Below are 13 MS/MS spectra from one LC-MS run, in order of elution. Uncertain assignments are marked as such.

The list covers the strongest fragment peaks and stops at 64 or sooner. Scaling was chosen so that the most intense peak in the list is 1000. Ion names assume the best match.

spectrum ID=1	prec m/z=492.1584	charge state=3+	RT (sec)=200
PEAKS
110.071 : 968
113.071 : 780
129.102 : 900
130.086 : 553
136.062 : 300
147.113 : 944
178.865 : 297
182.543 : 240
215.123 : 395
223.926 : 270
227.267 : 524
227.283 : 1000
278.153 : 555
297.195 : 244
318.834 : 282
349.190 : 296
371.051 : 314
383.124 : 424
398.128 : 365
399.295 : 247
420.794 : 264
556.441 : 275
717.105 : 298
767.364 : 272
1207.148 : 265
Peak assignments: none made
ID: none found

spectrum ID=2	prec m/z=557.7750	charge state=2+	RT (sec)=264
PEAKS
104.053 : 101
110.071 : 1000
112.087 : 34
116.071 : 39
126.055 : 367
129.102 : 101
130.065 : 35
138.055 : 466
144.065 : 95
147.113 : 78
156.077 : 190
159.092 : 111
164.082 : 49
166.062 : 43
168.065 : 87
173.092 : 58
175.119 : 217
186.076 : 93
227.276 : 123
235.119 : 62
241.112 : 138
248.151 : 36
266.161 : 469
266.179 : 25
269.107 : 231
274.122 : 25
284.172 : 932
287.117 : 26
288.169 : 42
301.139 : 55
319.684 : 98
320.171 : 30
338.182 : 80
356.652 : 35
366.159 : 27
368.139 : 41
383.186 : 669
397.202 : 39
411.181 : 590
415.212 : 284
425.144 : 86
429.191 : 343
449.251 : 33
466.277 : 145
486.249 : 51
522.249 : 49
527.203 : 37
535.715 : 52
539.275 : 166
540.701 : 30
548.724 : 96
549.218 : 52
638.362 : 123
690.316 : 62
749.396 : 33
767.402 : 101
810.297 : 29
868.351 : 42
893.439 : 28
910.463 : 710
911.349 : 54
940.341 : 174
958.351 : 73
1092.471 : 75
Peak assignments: none made
ID: no confident match

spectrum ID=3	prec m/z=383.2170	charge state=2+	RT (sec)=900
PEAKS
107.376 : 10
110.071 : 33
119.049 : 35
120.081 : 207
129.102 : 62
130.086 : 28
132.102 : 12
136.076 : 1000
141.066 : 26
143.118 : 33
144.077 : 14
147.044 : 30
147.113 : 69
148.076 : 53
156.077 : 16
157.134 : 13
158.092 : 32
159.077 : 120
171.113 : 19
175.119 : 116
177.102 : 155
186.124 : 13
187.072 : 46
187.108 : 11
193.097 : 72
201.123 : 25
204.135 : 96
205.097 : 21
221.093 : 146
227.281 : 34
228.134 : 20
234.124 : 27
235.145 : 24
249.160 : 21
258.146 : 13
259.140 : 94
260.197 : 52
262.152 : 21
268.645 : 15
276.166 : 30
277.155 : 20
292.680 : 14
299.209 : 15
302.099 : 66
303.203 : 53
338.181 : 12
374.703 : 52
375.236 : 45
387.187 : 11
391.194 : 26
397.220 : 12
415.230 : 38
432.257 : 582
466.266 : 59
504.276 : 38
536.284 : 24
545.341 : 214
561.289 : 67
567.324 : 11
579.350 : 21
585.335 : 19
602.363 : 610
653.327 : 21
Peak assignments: none made
ID: no confident match

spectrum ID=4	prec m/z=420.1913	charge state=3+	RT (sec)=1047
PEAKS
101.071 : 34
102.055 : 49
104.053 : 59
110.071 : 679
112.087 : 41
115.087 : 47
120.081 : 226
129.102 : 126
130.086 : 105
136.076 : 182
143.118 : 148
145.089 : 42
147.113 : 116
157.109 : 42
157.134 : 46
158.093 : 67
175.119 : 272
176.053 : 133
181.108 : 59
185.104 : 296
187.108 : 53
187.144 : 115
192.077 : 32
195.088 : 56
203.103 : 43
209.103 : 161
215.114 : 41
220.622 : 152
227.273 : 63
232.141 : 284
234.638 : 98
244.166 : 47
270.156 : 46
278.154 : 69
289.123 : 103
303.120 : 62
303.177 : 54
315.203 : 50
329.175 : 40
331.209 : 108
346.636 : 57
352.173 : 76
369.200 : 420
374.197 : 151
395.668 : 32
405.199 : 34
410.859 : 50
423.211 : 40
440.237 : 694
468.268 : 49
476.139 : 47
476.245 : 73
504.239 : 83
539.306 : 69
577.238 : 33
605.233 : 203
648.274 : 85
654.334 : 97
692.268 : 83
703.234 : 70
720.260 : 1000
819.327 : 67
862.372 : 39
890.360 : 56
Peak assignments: none made
ID: no confident match

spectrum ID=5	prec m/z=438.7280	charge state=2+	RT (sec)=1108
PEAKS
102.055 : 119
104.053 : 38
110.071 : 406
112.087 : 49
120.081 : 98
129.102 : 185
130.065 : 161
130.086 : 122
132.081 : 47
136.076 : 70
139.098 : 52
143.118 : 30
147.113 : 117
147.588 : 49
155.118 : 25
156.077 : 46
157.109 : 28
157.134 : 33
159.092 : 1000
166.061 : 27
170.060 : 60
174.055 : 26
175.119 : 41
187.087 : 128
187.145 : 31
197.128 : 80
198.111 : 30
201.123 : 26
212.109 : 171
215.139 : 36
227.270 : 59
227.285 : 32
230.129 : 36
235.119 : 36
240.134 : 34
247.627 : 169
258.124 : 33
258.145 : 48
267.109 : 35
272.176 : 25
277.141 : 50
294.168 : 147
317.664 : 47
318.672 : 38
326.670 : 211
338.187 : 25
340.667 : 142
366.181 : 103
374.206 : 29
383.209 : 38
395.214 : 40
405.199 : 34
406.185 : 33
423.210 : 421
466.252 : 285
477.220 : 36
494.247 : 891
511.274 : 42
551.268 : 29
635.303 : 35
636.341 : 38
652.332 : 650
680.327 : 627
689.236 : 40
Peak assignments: none made
ID: not identified

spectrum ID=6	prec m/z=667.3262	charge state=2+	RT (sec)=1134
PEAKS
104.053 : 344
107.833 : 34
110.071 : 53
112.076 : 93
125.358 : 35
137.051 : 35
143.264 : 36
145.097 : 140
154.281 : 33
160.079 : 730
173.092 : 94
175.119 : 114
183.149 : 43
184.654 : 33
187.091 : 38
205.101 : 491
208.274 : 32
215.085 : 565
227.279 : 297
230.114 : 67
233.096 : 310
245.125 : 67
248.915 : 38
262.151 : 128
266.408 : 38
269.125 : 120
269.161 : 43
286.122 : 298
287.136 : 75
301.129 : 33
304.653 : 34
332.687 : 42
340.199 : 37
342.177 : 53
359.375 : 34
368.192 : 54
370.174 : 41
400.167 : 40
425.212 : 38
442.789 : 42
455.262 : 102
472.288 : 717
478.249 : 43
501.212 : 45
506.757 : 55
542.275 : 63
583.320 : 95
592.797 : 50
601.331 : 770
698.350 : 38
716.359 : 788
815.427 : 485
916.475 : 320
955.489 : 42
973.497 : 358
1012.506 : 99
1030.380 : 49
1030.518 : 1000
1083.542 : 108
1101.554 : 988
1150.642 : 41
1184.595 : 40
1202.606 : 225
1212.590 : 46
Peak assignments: none made
ID: no reliable match

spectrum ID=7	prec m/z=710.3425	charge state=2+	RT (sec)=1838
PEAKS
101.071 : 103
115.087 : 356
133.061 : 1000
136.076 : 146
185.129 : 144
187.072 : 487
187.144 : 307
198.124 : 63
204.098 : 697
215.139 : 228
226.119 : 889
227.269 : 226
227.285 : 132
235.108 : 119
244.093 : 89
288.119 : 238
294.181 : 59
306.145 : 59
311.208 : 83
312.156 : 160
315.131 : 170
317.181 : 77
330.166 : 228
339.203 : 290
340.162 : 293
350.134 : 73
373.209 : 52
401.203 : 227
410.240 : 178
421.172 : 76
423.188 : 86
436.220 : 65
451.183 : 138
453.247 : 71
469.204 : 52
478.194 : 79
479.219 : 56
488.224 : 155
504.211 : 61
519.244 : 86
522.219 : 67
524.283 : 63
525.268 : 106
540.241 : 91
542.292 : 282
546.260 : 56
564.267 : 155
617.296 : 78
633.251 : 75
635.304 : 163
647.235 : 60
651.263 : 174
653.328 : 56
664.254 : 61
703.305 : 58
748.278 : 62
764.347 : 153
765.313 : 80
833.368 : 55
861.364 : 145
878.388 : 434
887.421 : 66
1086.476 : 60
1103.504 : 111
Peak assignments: none made
ID: none found

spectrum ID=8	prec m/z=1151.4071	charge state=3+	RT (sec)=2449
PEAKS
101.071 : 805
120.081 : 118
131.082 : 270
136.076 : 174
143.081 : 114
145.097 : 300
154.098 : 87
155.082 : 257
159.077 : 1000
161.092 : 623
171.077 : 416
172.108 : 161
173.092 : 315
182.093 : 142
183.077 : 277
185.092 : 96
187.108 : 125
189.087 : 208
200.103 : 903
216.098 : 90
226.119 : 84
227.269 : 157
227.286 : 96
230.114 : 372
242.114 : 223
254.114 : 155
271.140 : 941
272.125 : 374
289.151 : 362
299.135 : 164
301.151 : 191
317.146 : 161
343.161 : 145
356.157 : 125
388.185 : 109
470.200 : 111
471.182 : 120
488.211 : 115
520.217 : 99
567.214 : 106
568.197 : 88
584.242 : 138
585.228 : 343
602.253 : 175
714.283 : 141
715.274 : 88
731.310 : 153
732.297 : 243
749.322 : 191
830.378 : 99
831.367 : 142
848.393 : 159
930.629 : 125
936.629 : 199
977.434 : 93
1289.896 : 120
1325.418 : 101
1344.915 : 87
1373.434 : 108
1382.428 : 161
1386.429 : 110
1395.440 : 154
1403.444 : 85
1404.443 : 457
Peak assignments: none made
ID: not identified

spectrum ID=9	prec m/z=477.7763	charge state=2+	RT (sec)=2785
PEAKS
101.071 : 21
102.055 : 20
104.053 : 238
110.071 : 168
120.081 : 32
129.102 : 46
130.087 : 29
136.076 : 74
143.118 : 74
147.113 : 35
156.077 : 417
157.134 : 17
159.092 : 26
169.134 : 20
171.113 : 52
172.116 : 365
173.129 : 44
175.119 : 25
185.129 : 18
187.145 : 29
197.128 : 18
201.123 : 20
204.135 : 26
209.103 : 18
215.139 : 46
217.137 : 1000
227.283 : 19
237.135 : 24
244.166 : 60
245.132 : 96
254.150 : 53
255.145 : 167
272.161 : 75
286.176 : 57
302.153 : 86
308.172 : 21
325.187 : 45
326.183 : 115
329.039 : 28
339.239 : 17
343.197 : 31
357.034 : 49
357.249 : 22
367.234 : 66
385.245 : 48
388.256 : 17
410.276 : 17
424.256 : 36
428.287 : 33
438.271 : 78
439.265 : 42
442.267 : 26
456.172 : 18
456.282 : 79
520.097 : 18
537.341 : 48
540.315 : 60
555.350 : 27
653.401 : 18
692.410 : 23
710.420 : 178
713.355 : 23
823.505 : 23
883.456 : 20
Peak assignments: none made
ID: no reliable match

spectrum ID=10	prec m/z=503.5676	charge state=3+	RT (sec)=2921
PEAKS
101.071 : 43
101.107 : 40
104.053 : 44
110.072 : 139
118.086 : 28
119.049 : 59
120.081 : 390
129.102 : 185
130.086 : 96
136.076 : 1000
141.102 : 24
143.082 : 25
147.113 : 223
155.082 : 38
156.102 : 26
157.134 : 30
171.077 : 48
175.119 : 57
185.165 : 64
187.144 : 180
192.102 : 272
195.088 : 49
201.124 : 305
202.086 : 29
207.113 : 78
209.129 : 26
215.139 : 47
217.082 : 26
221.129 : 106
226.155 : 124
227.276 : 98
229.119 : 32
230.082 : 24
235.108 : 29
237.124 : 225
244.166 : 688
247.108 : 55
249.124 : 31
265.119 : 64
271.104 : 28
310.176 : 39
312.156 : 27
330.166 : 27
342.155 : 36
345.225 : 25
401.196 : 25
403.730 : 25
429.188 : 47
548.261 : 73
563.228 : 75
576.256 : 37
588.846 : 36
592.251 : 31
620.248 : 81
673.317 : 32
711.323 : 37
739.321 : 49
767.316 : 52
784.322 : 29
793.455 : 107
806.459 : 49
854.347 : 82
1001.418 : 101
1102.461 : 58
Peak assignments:
m/z 147.113: y1 +K
m/z 244.166: y2 +P
m/z 673.317: y11++
m/z 265.119: b2 +YT
m/z 129.102: y1-H2O
m/z 130.086: y1-NH3
m/z 226.155: y2-H2O
m/z 247.108: b2-H2O
m/z 237.124: a2
m/z 195.088: int. GH
m/z 207.113: int. FS-CO
m/z 221.129: int. TF-CO
m/z 235.108: int. FS
m/z 249.124: int. TF
m/z 342.155: int. FGH
m/z 429.188: int. SFGH
m/z 563.228: int. HYFD
m/z 101.107: imm K
m/z 110.072: imm H
m/z 120.081: imm F
m/z 136.076: imm Y
ID: YTFSFGHYFDPK [65%]

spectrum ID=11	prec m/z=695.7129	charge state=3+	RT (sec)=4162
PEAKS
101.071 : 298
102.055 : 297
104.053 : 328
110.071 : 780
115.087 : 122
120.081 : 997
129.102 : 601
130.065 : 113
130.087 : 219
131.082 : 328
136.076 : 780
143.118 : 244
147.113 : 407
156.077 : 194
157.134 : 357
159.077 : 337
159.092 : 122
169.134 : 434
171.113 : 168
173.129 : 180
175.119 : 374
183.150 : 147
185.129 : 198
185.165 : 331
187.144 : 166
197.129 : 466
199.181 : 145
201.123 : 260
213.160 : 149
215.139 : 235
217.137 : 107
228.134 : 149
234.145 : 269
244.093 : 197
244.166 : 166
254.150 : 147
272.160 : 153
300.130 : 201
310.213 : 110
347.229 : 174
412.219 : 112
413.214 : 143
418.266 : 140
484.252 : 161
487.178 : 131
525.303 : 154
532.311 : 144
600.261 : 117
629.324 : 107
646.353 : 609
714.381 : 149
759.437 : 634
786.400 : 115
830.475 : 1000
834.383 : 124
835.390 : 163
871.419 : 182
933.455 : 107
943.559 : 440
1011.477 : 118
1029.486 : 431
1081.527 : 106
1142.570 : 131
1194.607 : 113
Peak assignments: none made
ID: none found

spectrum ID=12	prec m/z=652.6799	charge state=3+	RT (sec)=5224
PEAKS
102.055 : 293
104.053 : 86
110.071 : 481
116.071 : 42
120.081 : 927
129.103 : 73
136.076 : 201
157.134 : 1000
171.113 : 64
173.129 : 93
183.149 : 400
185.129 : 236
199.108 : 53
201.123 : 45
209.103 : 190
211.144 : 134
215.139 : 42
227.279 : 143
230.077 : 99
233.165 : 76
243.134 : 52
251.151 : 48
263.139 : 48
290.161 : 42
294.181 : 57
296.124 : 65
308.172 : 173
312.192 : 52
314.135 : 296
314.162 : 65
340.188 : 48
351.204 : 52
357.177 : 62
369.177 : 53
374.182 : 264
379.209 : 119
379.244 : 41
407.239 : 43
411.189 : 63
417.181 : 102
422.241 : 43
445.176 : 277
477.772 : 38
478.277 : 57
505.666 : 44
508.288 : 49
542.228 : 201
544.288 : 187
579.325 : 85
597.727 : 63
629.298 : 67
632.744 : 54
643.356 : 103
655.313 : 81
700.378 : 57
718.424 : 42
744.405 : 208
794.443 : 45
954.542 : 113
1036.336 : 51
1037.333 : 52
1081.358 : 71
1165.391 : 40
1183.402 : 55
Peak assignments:
m/z 351.204: y3 +FGK
m/z 422.241: y4 +A
m/z 794.443: y8
m/z 230.077: b2 +DN
m/z 129.103: y1-H2O
m/z 120.081: imm F
m/z 136.076: imm Y
ID: DNFPLLLDYATSAIAFGK [65%]

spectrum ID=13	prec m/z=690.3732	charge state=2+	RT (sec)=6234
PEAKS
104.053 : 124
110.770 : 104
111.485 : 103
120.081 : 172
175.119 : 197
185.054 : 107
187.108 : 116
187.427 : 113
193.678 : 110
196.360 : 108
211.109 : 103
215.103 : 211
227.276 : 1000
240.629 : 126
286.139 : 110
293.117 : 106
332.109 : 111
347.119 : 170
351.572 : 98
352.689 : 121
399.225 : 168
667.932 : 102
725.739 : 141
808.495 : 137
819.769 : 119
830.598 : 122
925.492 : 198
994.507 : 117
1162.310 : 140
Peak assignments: none made
ID: unknown

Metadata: The proteins underwent trypsin digestion. How were the ions fragmented? By HCD.